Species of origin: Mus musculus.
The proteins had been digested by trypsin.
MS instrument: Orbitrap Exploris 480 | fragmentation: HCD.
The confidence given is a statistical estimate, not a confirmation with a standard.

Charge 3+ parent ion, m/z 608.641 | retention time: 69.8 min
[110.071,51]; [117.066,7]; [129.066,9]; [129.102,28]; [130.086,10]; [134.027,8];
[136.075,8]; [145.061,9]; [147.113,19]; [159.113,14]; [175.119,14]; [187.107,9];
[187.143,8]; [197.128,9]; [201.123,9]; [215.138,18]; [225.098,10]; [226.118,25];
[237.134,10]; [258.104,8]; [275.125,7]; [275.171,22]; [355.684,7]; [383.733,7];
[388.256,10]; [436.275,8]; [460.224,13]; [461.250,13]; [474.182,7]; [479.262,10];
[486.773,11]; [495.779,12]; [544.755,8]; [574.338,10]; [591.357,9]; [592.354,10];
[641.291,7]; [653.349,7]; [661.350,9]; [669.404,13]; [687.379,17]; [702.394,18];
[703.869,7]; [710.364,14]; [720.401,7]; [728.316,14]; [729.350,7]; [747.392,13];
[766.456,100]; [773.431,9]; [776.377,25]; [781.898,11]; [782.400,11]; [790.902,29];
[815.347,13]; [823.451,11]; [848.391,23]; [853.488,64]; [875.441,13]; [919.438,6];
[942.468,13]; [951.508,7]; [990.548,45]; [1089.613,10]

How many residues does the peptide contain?
It contains 18 residues.

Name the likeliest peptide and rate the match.
GSVSSTSEVHSPPNIGLR [good]

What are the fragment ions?
y1	175.119
y6	669.404
y7	766.456
y7²⁺	383.733
y8	853.488
y9	990.548
y9²⁺	495.779
y10	1089.613
y12²⁺	653.349
y13²⁺	703.869
y14²⁺	747.392
y15²⁺	790.902
b2	145.061
y9-H2O²⁺	486.773
y15-H2O²⁺	781.898
y17-NH3²⁺	875.441
b3-H2O	226.118
a2	117.066
internal-SV-CO	159.113
internal-SV	187.107
internal-HS	225.098
internal-VH	237.134
internal-PPNIG	479.262
Imm-H	110.071
y15-H2O²⁺ 13C	782.400

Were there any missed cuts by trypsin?
No missed sites.

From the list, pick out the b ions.
b2.

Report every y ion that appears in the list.
y1, y6, y7, y8, y9, y10, y12, y13, y14 and y15.